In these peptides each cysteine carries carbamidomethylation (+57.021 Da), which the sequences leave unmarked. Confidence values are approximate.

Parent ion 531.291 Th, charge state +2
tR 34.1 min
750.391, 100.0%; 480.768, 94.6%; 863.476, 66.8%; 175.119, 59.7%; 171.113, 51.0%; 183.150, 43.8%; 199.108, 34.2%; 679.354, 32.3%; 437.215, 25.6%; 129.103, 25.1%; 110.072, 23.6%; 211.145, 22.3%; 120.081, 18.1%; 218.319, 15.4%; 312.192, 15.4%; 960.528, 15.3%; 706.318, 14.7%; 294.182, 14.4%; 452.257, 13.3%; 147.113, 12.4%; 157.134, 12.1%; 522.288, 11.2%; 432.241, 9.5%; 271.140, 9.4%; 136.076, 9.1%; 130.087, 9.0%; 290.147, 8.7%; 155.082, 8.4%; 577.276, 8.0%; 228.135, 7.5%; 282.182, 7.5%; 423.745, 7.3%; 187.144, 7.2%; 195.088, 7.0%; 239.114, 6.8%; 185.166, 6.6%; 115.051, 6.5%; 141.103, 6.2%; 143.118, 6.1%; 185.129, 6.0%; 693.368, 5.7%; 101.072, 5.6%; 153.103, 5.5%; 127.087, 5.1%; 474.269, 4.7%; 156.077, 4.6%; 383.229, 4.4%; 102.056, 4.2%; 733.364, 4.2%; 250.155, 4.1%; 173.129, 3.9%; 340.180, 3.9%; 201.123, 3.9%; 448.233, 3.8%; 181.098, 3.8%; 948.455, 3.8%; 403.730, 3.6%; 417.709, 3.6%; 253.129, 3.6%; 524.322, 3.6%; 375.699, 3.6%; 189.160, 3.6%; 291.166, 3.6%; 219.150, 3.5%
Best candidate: TPLAK[GG]FDR (prob. 0.99)
Modified residues: a diglycine remnant of ubiquitin on K5 | Elemental formula: C47H76N14O14 | Monoisotopic mass: 1060.5665 Da | Explained intensity: 70% | Taxon: Homo sapiens | Measured neutral mass: 1060.567 Da | Residues the ladder does not order: none
Identified fragments:
750.39  y5
480.77  y7^2
863.48  y6
175.12  y1
171.11  a2
183.15  int. PL-CO
199.11  b2
679.35  y4
437.22  y3
211.15  int. PL
120.08  immonium F
312.19  b3
960.53  y7
294.18  b3-H2O
157.13  int. LA-CO
522.29  parent-H2O^2
432.24  y6^2
290.15  y2
282.18  int. PLA
185.13  int. LA
383.23  b4
733.36  y5-NH3
340.18  y4^2
181.10  b2-H2O
524.32  int. PLAK[GG]
375.70  y5^2

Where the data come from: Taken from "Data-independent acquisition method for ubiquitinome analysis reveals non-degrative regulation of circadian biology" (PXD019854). This one is from Homo sapiens. Protease for the digest: trypsin. Recorded with HCD fragmentation (instrument: Q Exactive).